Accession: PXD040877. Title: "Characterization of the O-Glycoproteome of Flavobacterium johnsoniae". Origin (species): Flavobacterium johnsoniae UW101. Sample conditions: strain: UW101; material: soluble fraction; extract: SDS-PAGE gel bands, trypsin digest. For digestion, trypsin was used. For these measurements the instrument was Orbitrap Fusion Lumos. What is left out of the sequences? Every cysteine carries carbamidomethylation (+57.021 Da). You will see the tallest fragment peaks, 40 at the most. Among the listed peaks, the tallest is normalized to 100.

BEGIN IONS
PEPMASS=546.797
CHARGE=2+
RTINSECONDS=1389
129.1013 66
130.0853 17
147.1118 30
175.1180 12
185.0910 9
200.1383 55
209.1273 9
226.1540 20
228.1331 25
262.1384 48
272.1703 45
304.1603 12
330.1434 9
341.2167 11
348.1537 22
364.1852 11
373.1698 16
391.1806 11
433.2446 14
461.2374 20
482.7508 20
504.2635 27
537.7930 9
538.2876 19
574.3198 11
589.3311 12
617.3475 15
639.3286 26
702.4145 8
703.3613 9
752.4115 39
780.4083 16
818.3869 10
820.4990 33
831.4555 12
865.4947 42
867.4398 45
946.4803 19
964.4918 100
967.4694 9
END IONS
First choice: KPSYILEDK
Reliability: very strong
Modifications: none | Chemical formula: C50H81N11O16 | Theoretical neutral mass: 1091.5863 Da | Share of listed intensity explained: 65% | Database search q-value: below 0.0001 | Protein match: Putative beta-lactamase-inhibitor-like PepSY-like domain-containing protein (Fjoh_0107, A5FNS8) | Protein positions: 49-57 | Observed mass: 1091.579 Da | Residues the ladder does not order: none
Assignments: 129.10 [y_1-H2O], 130.09 [y_1-NH3], 147.11 [y_1], 185.09 [PS internal], 209.13 [b_2-NH3], 226.15 [b_2], 262.14 [y_2], 330.14 [PSY-H2O internal], 348.15 [PSY internal], 364.19 [SYI internal], 373.17 [y_3-H2O], 391.18 [y_3], 461.24 [PSYI internal], 482.75 [y_8++], 504.26 [y_4], 537.79 [precursor-H2O++], 538.29 [precursor-NH3++], 574.32 [PSYIL internal], 589.33 [b_5], 617.35 [y_5], 702.41 [b_6], 703.36 [PSYILE internal], 780.41 [y_6], 831.46 [b_7], 867.44 [y_7], 946.48 [b_8], 964.49 [y_8]